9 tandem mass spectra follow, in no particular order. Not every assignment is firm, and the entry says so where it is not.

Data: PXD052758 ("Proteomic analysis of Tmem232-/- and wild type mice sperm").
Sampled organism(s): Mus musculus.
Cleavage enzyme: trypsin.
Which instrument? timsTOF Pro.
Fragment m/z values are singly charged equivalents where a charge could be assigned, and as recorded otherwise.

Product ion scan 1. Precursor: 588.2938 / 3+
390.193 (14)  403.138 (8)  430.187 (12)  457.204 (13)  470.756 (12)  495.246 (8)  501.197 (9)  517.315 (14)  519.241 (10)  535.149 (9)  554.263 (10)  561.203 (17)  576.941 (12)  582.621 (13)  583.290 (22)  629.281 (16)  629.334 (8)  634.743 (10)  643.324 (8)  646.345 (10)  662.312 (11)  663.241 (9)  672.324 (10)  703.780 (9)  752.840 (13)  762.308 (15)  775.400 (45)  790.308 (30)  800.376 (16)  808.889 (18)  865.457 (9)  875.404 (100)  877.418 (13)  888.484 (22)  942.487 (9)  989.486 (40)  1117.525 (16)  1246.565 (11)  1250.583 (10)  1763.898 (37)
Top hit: KQFLEELLT[-18.0106]TQC[+57.0215]DR
Confidence in the match: 20%
Runners-up: KQFLEELLTT[-18.0106]QC[+57.0215]DR 20%
Fragment ions (top candidate):
875.404 → y(7)+
775.400 → b(6)+
888.484 → b(7)+
808.889 → y(13)-H2O++
561.203 → y(4)-NH3+
1117.525 → y(9)+
762.308 → y(6)+
517.315 → b(4)+
582.621 → precursor-NH3+++
1246.565 → y(10)+
519.241 → int FLEE
646.345 → b(5)+
629.334 → b(5)-NH3+

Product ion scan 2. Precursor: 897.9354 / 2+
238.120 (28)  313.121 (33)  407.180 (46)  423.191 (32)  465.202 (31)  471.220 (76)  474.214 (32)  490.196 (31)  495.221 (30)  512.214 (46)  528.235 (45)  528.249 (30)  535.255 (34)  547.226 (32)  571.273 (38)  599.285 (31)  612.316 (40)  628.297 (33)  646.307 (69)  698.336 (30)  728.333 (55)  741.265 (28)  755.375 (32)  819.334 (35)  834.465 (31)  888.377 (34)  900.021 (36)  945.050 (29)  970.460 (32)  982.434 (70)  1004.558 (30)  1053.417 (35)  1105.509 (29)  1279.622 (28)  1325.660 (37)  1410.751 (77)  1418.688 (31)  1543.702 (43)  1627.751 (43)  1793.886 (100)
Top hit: GENGIVGPTGSVGAAGPSGPN
Confidence in the match: 60%
Fragment ions:
471.220 → b(5)+
528.235 → y(6)+
970.460 → y(12)+
599.285 → y(7)+

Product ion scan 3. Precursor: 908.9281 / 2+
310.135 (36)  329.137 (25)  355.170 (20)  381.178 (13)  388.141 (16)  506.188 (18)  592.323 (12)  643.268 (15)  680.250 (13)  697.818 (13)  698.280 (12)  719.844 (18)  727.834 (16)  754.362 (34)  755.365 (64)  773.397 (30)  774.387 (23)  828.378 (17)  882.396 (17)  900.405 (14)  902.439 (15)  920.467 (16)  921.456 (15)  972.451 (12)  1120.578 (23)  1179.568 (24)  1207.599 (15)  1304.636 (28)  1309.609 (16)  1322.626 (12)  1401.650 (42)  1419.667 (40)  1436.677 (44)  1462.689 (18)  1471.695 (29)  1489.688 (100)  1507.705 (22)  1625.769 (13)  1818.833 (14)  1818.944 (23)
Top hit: QEAPPHIFSISDNAYQ
Confidence in the match: 90%
Intensity explained: 52%
Backbone bonds with an ion: 7 of 15
Fragment ions:
1489.688 → b(14)-H2O+
1436.677 → b(13)+
1419.667 → b(13)-NH3+
310.135 → y(2)+
754.362 → b(14)++
773.397 → b(7)+
1471.695 → y(13)-NH3+
1304.636 → b(12)-H2O+
1120.578 → b(10)+
1507.705 → b(14)+
920.467 → b(8)+
1207.599 → b(11)+
902.439 → b(8)-H2O+
900.405 → precursor-NH3++
381.178 → y(3)+
680.250 → y(6)-NH3+
592.323 → int PPHIF
1322.626 → b(12)+

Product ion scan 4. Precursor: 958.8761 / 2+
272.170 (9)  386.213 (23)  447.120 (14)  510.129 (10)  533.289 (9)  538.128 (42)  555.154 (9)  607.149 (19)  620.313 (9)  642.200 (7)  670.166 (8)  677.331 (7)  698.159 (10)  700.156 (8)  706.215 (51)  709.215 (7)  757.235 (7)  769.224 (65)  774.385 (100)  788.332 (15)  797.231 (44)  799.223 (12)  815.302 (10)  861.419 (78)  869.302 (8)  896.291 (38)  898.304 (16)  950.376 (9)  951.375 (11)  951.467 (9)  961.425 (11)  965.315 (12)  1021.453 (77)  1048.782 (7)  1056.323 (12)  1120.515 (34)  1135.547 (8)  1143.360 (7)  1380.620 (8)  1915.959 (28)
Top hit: C[+57.0215]PEC[+47.9847]C[+57.0215]VVC[+57.0215]SPGSFNPR
Confidence in the match: 85%
Intensity explained: 68%
Backbone bonds with an ion: 11 of 15
Fragment ions:
774.385 → y(7)+
861.419 → y(8)+
1021.453 → y(9)+
769.224 → a(6)+
797.231 → b(6)+
538.128 → b(4)+
896.291 → b(7)+
1120.515 → y(10)+
386.213 → y(3)+
1056.323 → b(8)+
510.129 → a(4)+
698.159 → b(5)+
950.376 → precursor-NH3++
533.289 → y(4)+
272.170 → y(2)+
620.313 → y(5)+
670.166 → a(5)+
1143.360 → b(9)+
677.331 → y(6)+

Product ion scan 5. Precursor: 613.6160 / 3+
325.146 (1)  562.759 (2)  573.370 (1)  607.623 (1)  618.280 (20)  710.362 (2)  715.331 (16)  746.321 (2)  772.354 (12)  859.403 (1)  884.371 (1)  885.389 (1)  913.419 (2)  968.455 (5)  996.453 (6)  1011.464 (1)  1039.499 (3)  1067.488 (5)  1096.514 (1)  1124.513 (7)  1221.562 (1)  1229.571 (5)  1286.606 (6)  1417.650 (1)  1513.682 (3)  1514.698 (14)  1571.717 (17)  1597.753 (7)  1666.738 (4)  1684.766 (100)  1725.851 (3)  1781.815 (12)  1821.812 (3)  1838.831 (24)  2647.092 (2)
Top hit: no peptide assigned

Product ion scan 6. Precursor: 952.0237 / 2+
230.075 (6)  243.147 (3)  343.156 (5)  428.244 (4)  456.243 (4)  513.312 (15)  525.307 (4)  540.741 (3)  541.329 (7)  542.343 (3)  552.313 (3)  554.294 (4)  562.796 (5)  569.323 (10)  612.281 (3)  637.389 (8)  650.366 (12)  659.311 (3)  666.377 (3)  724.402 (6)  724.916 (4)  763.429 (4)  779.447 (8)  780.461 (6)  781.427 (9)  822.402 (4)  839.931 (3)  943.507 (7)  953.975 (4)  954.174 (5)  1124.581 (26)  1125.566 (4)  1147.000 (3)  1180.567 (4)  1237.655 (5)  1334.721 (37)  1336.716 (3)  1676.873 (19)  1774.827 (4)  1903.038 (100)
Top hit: LLN[+0.9840]NLPLPDYVHPQLR
Confidence in the match: 95%
Intensity explained: 73%
Backbone bonds with an ion: 8 of 15
Fragment ions:
1903.038 → precursor+
1334.721 → y(11)+
1124.581 → y(9)+
1676.873 → y(14)+
513.312 → y(4)+
650.366 → y(5)+
569.323 → b(5)+
781.427 → y(13)++
943.507 → precursor-NH3++
541.329 → a(5)+
230.075 → int N[+0.9840]N
724.402 → y(12)++
1237.655 → y(10)+
562.796 → y(9)++
456.243 → b(4)+
666.377 → b(6)+

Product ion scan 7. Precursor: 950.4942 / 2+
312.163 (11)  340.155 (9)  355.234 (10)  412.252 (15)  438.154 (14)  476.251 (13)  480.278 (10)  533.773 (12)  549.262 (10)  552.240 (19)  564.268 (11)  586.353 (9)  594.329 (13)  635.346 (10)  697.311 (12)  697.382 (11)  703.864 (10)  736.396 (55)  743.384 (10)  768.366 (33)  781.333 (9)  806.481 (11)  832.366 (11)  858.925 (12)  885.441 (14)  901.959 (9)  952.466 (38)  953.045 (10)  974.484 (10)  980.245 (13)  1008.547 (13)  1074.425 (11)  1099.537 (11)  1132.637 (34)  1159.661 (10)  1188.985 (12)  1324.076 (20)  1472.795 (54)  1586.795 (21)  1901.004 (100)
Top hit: AELDPNQPASAIVNFVSK
Confidence in the match: 90%
Intensity explained: 25%
Backbone bonds with an ion: 6 of 17
Fragment ions:
736.396 → y(14)++
1132.637 → y(11)+
768.366 → b(7)+
1586.795 → y(15)+
594.329 → y(5)+
806.481 → y(7)+
480.278 → y(4)+

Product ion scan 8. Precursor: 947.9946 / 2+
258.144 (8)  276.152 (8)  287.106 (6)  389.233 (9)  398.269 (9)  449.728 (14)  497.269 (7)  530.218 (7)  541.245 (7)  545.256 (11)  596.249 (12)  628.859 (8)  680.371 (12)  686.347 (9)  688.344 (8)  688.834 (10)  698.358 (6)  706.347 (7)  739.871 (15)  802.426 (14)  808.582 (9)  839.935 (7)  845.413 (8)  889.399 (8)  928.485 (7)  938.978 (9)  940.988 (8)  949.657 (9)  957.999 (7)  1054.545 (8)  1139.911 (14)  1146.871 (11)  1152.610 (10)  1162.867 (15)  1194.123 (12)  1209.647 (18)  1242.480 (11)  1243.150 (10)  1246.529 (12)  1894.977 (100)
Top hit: EMLQALGLASIDELIEK with a sodium ion in place of a proton (+21.982 Da); the site is not settled
Confidence in the match: 35%
Fragment ions:
1209.647 → y(11)+
1152.610 → y(10)+
686.347 → b(6)+
389.233 → y(3)+
938.978 → precursor-H2O++
276.152 → y(2)+
258.144 → y(2)-H2O+

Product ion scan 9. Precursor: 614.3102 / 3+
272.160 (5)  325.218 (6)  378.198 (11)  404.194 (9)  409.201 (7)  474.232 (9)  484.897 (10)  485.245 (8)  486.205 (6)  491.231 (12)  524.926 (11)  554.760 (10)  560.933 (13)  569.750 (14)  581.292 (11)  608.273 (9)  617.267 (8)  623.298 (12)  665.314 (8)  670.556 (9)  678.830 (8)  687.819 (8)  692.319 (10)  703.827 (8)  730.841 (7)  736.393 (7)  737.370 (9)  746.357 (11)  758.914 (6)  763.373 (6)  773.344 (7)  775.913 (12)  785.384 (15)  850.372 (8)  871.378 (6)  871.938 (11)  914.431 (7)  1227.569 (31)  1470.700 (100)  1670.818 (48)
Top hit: VATVPQHATSGPGPADVSK with a sodium ion in place of a proton (+21.982 Da); the site is not settled
Confidence in the match: 40%
Fragment ions:
1470.700 → y(15)+
1670.818 → y(17)+
1227.569 → y(13)-H2O+
785.384 → y(16)++
623.298 → y(13)++
581.292 → y(18)+++
746.357 → b(16)-NH3++
554.760 → y(12)++
272.160 → b(3)+